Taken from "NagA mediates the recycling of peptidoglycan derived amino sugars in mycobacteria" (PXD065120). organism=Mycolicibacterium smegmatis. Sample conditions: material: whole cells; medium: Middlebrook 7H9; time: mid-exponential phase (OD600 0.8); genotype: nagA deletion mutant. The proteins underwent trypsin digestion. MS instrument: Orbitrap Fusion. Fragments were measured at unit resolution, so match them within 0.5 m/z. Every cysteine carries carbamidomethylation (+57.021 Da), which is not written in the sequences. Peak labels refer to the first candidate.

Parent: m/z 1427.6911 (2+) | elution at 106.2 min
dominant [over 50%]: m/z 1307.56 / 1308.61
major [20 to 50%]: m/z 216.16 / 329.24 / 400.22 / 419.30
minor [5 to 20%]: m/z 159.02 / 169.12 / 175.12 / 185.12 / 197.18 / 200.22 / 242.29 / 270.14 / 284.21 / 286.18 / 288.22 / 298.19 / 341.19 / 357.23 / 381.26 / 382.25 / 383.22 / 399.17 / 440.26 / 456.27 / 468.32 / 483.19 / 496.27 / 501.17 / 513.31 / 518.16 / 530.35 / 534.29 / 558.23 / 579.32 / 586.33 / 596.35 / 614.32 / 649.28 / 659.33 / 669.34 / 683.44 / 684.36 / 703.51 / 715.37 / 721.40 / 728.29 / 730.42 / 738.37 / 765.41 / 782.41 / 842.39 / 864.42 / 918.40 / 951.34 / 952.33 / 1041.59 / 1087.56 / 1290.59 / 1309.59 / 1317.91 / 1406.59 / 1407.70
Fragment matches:
- y1 +R, 175.12
- y2 +I, 288.22
- y3 +M, 419.30
- y4 +D, 534.29
- y5 +D, 649.28
- y7 +NT, 864.42
- y8 +S, 951.34
- y11 +PQM, 1307.56
- y12 +V, 1406.59
- b2 +SQ, 216.16
- b3 +L, 329.24
- b4 +A, 400.22
- b5 +L, 513.31
- b6 +T, 614.32
- b10, 1087.56
- y2-H2O, 270.14
- y11-NH3, 1290.59
- b4-H2O, 382.25
- b5-NH3, 496.27
- b6-H2O, 596.35
- b7-H2O, 782.41
- a6, 586.33
- imm(W), 159.02
- y11 isotope, 1308.61
- y12 isotope, 1407.70
Best match: SQLALTWGTETFIVPQMSNTDDMIR, confident
Formula: C124H196N32O41S2; Calculated mass: 2853.3677 Da; Precursor mass error: -0.0 ppm; Cleavages seen: 15 of 24; Protein match: Pyruvate kinase (pyk, I7GAS3); Location: 403-427; Taxon: Mycolicibacterium smegmatis; Residues whose order the peaks leave open: S1-Q2, W7-E10, T11-I13, P15-M17, N19-T20